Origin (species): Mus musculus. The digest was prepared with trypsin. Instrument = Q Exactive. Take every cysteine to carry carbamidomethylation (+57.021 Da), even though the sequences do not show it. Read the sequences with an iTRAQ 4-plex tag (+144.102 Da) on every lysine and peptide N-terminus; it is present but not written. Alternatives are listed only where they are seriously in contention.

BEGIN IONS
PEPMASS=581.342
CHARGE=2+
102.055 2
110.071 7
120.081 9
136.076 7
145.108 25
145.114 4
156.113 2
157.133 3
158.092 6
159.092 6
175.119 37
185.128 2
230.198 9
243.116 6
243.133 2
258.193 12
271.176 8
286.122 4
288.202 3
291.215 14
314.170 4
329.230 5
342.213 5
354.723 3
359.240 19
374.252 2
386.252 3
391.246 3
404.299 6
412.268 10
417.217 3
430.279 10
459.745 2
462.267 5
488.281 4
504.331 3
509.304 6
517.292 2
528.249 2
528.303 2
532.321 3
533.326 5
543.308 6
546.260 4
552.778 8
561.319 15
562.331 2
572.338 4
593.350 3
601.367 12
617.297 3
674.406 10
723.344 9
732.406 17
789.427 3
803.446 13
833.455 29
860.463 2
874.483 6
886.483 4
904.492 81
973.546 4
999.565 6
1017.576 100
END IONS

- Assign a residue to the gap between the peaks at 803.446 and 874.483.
  Difference 71.037, in line with alanine (A) (residue mass 71.037).

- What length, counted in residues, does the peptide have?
  The peptide is 9 residues long.

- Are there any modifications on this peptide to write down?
  The answer is no.

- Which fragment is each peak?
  {"102.055": "E immonium", "145.108": "tag ion", "157.133": "int(AL-CO)", "158.092": "y1-NH3+", "175.119": "y1+", "185.128": "int(AL)", "230.198": "a1+", "243.133": "int(LE)", "258.193": "b1+", "271.176": "y2-NH3+", "288.202": "y2+", "314.170": "int(LEA)", "329.230": "b2+", "342.213": "y3-NH3+", "359.240": "y3+", "412.268": "b3-H2O+", "417.217": "int(ATML)", "430.279": "b3+", "488.281": "y4+", "533.326": "a4+", "543.308": "b4-H2O+", "561.319": "b4+", "572.338": "p-H2O++", "601.367": "y5+", "674.406": "b5+", "732.406": "y6+", "803.446": "b6+", "833.455": "y7+", "874.483": "b7+", "886.483": "y8-H2O+", "904.492": "y8+"}

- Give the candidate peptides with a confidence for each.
  1) LATMLEALR	almost certain, 99%

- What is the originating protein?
  Caveolae-associated protein 3 (Cavin3, Q91VJ2), residues 32 to 40.

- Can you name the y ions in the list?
  y1, y2, y3, y4, y5, y6, y7 and y8.